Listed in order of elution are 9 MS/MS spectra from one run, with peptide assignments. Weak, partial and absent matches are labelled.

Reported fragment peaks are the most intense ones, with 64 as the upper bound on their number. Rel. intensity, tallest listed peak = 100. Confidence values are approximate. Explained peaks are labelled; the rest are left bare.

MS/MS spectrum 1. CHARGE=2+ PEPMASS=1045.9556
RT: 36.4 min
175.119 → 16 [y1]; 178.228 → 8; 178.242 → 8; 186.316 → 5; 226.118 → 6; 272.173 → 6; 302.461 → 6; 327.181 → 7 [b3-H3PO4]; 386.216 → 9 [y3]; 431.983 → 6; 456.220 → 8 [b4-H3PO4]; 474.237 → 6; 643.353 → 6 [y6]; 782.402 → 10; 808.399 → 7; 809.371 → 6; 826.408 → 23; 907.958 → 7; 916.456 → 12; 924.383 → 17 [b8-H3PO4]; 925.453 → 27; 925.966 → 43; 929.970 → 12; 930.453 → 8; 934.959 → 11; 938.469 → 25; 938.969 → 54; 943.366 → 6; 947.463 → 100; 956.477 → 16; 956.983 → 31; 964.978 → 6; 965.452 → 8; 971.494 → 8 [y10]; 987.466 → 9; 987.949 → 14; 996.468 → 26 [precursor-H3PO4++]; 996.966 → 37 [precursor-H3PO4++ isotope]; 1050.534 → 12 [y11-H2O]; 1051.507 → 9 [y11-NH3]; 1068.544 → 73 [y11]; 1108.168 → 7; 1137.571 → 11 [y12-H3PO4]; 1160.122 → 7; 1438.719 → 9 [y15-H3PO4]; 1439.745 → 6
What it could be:
* RTS[+79.9663]ETSIS[+79.9663]PPGSSIGSPNR picked at isotope +1 (45%)
* RT[+79.9663]SETSIS[+79.9663]PPGSSIGSPNR picked at isotope +1 (20%)
* RTSET[+79.9663]SIS[+79.9663]PPGSSIGSPNR picked at isotope +1 (15%)
* RTSETS[+79.9663]IS[+79.9663]PPGSSIGSPNR picked at isotope +1 (10%)
These differ only in where the modification sits.

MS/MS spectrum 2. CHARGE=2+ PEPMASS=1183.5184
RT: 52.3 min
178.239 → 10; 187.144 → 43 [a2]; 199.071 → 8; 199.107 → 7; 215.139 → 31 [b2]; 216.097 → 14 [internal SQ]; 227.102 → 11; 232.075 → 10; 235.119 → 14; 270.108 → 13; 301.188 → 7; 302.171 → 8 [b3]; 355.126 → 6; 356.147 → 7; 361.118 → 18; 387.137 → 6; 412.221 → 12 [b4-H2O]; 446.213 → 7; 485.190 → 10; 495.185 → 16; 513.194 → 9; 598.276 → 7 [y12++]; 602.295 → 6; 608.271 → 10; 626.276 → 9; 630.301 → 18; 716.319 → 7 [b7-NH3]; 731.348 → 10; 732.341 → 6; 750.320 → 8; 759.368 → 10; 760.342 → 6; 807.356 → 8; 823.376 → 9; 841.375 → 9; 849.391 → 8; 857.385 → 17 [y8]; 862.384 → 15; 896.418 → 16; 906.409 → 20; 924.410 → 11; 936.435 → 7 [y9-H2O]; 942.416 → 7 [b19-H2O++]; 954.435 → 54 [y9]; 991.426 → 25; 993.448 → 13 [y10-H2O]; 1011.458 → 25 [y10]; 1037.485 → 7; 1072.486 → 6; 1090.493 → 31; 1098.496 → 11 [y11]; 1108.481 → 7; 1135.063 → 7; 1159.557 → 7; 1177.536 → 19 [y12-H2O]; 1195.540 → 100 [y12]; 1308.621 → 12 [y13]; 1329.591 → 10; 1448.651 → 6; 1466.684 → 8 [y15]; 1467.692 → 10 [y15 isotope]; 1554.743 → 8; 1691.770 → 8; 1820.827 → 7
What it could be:
* TLSQSSES[+79.9663]GTLPSGPPGHTMEVS (35%)
* TLSQS[+79.9663]SESGTLPSGPPGHTMEVS (25%)
* TLSQSS[+79.9663]ESGTLPSGPPGHTMEVS (20%)
* TLSQSSESGT[+79.9663]LPSGPPGHTMEVS (5%)
These differ only in where the modification sits.

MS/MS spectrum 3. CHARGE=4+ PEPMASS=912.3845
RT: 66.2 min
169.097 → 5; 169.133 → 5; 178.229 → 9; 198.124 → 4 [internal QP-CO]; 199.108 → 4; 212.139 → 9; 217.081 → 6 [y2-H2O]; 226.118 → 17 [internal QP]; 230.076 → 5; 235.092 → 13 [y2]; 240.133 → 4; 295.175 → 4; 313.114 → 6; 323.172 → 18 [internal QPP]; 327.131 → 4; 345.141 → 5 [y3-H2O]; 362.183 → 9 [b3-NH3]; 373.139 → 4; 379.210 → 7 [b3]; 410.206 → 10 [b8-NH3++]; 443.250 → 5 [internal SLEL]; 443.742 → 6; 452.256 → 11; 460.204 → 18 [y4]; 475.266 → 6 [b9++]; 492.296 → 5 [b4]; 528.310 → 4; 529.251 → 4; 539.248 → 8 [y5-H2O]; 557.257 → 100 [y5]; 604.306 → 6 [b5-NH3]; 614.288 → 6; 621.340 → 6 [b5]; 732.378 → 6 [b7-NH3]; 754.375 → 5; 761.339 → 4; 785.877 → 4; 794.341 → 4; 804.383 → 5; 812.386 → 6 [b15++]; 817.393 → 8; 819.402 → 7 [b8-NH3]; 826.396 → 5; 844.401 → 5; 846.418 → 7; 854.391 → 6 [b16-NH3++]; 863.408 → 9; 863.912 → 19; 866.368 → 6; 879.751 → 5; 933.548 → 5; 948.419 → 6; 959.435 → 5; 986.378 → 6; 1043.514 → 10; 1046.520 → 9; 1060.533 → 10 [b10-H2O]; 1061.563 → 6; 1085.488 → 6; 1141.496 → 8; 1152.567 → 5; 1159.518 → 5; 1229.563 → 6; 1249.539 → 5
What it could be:
* QLHIEGASLELSDDDTES[+79.9663]KTS[+79.9663]DVNDTQPPQSE picked at isotope +1 (10%)
* QLHIEGAS[+79.9663]LELS[+79.9663]DDDTESKTSDVNDTQPPQSE picked at isotope +1 (5%)
* QLHIEGASLELSDDDTESKT[+79.9663]S[+79.9663]DVNDTQPPQSE picked at isotope +1 (5%)
* QLHIEGASLELSDDDTESKTS[+79.9663]DVNDT[+79.9663]QPPQSE picked at isotope +1 (5%)
These differ only in where the modification sits.

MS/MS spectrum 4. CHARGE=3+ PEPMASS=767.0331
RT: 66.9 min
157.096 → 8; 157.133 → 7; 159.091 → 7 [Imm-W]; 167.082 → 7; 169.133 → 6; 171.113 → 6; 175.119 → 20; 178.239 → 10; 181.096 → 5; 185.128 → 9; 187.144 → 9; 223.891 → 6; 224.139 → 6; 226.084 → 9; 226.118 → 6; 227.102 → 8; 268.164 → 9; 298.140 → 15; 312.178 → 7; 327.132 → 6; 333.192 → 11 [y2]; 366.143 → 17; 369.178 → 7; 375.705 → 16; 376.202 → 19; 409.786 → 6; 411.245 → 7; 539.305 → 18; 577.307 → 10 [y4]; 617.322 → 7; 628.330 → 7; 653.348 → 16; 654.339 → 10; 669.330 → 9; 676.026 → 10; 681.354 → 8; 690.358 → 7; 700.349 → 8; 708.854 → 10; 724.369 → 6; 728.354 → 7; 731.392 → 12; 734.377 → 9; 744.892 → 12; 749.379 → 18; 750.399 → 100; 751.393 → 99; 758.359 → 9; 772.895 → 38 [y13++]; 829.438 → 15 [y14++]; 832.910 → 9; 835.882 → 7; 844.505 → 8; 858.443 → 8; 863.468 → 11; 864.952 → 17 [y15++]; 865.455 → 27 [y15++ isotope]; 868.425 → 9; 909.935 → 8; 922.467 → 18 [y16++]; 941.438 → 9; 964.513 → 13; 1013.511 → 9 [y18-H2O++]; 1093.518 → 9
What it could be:
* S[+79.9663]SSLDALGPARKEEEAPFWK picked at isotope +1 (60%)
* SS[+79.9663]SLDALGPARKEEEAPFWK picked at isotope +1 (15%)
* SSS[+79.9663]LDALGPARKEEEAPFWK picked at isotope +1 (10%)
These differ only in where the modification sits.

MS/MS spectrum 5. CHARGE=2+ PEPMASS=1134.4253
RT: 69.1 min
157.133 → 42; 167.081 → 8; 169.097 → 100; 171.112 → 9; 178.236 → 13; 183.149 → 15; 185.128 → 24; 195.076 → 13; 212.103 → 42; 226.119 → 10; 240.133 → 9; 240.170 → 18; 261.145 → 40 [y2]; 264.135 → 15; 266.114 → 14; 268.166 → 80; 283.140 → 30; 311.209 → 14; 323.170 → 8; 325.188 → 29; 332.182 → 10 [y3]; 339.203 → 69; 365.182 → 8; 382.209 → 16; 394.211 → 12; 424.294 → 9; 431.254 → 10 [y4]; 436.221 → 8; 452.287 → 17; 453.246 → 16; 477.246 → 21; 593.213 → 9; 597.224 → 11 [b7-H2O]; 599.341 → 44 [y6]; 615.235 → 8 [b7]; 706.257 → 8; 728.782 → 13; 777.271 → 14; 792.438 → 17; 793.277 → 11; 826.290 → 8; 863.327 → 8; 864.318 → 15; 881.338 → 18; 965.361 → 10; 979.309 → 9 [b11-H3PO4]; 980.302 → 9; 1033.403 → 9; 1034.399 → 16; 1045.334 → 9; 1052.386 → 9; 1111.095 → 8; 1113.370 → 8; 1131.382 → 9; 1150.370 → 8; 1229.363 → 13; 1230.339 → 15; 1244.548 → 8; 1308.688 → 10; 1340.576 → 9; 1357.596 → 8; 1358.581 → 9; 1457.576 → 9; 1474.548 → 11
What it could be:
* EAAGGNDS[+79.9663]S[+79.9663]GATS[+79.9663]PINPAVALE (35%)
* EAAGGNDS[+79.9663]SGAT[+79.9663]S[+79.9663]PINPAVALE (30%)
* EAAGGNDSS[+79.9663]GAT[+79.9663]S[+79.9663]PINPAVALE (20%)
* EAAGGNDS[+79.9663]S[+79.9663]GAT[+79.9663]SPINPAVALE (5%)
These differ only in where the modification sits.

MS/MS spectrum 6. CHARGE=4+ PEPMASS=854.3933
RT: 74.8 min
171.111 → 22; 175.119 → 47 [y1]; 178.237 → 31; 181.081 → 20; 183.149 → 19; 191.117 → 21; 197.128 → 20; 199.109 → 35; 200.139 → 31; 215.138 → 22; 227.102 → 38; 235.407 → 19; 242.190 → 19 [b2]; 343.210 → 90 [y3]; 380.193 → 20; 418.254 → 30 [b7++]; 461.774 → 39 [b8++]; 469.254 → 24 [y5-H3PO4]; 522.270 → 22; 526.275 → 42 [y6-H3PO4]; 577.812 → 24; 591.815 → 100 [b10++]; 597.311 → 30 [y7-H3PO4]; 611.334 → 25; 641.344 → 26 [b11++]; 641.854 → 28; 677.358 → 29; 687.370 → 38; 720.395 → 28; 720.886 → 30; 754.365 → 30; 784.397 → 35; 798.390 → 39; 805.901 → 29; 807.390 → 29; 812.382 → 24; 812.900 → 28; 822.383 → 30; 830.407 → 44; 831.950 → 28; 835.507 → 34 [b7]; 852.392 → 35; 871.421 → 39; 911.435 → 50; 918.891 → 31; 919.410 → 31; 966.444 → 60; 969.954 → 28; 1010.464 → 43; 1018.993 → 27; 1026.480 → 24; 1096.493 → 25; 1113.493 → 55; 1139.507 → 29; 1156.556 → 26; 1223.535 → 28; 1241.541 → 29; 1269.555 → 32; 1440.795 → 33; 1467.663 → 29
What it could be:
* KLETLLHSMEVAQNGVAKEEGTGES[+79.9663]AGGS[+79.9663]PAR picked at isotope +1 (75%)
* KLETLLHSMEVAQNGVAKEEGT[+79.9663]GESAGGS[+79.9663]PAR picked at isotope +1 (15%)
These differ only in where the modification sits.

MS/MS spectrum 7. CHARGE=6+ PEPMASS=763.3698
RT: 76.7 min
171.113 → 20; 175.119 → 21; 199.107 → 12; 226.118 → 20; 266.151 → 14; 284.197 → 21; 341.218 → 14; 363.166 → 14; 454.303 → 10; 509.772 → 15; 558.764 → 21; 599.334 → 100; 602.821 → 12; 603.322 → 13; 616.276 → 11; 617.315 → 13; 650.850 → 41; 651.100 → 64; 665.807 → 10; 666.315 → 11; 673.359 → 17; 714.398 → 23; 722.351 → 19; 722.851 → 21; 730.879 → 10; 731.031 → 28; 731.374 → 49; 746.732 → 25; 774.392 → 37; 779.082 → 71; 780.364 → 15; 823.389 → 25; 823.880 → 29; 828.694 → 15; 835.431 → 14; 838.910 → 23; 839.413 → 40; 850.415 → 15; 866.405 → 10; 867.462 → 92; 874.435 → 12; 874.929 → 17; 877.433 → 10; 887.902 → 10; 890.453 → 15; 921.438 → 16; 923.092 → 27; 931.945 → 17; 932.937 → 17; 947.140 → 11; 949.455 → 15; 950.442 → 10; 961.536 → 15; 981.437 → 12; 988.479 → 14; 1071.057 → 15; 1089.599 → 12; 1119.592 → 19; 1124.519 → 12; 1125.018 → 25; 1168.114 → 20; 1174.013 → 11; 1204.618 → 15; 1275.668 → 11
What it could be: no peptide assigned

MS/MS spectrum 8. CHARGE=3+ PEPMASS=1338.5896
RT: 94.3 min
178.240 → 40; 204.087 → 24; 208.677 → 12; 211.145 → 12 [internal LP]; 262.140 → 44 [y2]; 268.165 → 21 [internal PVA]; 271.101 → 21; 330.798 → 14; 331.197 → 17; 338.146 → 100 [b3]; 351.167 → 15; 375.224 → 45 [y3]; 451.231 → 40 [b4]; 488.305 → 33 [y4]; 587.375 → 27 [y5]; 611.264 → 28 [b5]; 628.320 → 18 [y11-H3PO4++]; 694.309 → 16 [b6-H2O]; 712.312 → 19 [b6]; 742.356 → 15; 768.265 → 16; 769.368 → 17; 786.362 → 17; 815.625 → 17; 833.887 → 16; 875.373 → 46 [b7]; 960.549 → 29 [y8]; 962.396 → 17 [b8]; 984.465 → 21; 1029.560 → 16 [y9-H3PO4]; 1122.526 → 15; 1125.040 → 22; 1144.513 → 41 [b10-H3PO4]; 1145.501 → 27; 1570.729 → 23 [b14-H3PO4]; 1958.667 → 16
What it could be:
* AEHIC[+57.0215]TYSLS[+79.9663]PSELPVASVEKDS[+79.9663]PES[+79.9663]PFEVIIDK (55%)
* AEHIC[+57.0215]TYSLS[+79.9663]PSELPVAS[+79.9663]VEKDSPES[+79.9663]PFEVIIDK (15%)
* AEHIC[+57.0215]TYSLSPS[+79.9663]ELPVASVEKDS[+79.9663]PES[+79.9663]PFEVIIDK (10%)
These differ only in where the modification sits.

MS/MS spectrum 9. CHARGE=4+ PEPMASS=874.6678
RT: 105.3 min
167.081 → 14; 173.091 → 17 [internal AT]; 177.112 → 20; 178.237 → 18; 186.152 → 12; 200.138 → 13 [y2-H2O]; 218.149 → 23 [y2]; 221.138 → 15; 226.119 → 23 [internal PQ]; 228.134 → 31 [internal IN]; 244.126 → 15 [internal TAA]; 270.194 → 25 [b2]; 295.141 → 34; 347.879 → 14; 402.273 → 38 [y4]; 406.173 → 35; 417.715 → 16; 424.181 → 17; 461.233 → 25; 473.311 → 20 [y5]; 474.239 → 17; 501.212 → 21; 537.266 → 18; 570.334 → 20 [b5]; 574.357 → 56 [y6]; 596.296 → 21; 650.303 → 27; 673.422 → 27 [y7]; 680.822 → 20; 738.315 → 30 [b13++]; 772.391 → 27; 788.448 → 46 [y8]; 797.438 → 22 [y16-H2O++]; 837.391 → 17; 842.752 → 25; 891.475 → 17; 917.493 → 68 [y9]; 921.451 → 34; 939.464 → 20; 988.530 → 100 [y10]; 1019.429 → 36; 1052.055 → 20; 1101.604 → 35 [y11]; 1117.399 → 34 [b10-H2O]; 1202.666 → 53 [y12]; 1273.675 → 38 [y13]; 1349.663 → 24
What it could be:
* RLSNVSS[+79.9663]S[+79.9663]GSINLLES[+79.9663]PQLATLAEDVTAALAK (10%)
* RLSNVS[+79.9663]SS[+79.9663]GSINLLES[+79.9663]PQLATLAEDVTAALAK (10%)
* RLSNVS[+79.9663]S[+79.9663]SGSINLLES[+79.9663]PQLATLAEDVTAALAK (10%)
* RLSNVS[+79.9663]SSGS[+79.9663]INLLES[+79.9663]PQLATLAEDVTAALAK (5%)
These differ only in where the modification sits.

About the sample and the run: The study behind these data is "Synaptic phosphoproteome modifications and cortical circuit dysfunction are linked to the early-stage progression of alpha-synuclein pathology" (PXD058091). The biological material was derived from Mus musculus. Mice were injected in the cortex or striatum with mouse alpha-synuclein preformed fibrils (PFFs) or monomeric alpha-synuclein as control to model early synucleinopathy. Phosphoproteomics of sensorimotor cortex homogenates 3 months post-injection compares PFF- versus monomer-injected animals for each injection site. Recorded for this sample: strain: C57; material: sensorimotor cortex homogenate; treatment: monomeric alpha-synuclein (control); time: 3 months post-injection; extract: phosphopeptide enrichment (PolyMAC). Digested with trypsin. Acquisition: HCD on Orbitrap Fusion Lumos.